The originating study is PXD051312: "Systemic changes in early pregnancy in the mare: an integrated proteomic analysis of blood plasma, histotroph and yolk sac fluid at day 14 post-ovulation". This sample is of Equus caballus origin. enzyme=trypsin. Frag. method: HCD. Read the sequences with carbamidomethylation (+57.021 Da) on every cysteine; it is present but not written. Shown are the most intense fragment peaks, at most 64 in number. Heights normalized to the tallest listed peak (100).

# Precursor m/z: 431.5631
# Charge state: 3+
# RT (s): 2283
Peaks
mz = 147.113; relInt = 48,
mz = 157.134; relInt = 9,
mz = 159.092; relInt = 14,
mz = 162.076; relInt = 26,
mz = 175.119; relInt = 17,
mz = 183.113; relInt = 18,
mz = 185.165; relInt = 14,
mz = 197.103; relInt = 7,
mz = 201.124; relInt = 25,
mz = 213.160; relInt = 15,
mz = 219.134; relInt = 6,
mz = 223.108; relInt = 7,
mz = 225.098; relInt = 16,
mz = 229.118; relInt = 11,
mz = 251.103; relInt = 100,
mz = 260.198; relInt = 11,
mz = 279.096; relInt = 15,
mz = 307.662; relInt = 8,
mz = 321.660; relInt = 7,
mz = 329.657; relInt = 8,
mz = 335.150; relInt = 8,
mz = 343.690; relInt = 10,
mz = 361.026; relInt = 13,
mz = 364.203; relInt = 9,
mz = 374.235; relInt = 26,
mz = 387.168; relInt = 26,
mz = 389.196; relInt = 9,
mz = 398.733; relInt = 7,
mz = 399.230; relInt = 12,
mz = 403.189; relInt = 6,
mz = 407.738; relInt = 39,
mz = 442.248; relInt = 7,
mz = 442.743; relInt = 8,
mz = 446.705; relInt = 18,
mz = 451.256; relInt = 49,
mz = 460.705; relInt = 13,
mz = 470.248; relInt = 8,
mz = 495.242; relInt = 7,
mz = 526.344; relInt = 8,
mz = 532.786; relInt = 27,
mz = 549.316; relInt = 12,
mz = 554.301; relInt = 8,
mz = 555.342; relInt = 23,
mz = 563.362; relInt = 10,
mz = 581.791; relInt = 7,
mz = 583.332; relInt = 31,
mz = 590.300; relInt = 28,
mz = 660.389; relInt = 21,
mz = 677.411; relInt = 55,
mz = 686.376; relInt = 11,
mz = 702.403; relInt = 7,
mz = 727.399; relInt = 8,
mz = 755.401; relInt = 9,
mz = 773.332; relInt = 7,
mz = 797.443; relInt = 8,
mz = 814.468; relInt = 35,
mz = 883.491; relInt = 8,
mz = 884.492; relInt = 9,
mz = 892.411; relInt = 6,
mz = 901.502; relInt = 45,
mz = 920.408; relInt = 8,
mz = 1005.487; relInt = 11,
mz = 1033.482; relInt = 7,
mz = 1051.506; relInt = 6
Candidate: IDYSHNRFLK [99%]
Modifications: none
Error: +0.1 ppm
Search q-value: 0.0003
Organism: Equus caballus
Precursor neutral mass: 1291.667 Da
Peak identities: 147.113 (y1), 197.103 (int SH-CO), 201.124 (a2), 223.108 (int YS-CO), 225.098 (int SH), 229.118 (b2), 251.103 (int YS), 260.198 (y2), 279.096 (int DY), 399.230 (y6-NH3 2+), 407.738 (y6 2+), 442.248 (y7-H2O 2+), 442.743 (y7-NH3 2+), 451.256 (y7 2+), 495.242 (int SHNR), 532.786 (y8 2+), 563.362 (y4), 581.791 (y9-NH3 2+), 590.300 (y9 2+), 660.389 (y5-NH3), 677.411 (y5), 797.443 (y6-NH3), 814.468 (y6), 883.491 (y7-H2O), 901.502 (y7), 1005.487 (a8), 1033.482 (b8)